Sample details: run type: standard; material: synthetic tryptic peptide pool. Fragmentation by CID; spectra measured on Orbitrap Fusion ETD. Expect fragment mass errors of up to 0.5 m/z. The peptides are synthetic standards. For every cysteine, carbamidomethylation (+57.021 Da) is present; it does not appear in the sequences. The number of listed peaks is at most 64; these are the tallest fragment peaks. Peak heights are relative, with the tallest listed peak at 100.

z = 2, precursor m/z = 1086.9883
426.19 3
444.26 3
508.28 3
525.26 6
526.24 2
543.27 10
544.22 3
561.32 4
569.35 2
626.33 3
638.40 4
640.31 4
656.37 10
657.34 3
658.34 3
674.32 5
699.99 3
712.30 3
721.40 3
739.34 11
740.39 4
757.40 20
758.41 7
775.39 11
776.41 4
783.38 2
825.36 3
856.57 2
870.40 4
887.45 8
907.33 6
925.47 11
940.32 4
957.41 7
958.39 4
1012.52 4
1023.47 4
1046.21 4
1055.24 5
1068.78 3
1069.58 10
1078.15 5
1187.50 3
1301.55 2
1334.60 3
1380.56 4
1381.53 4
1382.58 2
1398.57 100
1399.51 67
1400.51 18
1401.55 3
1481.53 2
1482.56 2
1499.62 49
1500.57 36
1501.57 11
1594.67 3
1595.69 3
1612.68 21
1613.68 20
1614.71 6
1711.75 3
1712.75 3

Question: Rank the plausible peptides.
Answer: SSDATVLTPNTESSCDLM(+15.99)TK
Estimated probability: 0.99

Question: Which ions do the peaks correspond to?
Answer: 508.28 = y4 | 783.38 = y6 | 870.40 = y7 | 957.41 = y8 | 1187.50 = y10 | 1301.55 = y11 | 1398.57 = y12 | 1499.62 = y13 | 1612.68 = y14 | 1711.75 = y15 | 856.57 = y15^2+ | 561.32 = b6 | 674.32 = b7 | 775.39 = b8 | 940.32 = y8-NH3 | 1380.56 = y12-H2O | 1381.53 = y12-NH3 | 1481.53 = y13-H2O | 1482.56 = y13-NH3 | 1594.67 = y14-H2O | 444.26 = b5-H2O | 543.27 = b6-H2O | 656.37 = b7-H2O | 757.40 = b8-H2O | 1069.58 = b11-H2O | 1078.15 = precursor-H2O^2+ | 758.41 = b8-H2O isotope | 776.41 = b8 isotope | 958.39 = y8 isotope | 1382.58 = y12-NH3 isotope | 1399.51 = y12 isotope | 1500.57 = y13 isotope | 1613.68 = y14 isotope | 1712.75 = y15 isotope

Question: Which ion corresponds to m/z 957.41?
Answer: The peak at m/z 957.41 is assigned to y8, which represents the last 8 residues (SSCDLMTK), charge 1+.

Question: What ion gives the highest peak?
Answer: That's y12 at m/z 1398.57, in other words the last 12 residues (PNTESSCDLMTK), charge 1+.

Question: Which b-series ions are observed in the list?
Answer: b6, b7 and b8.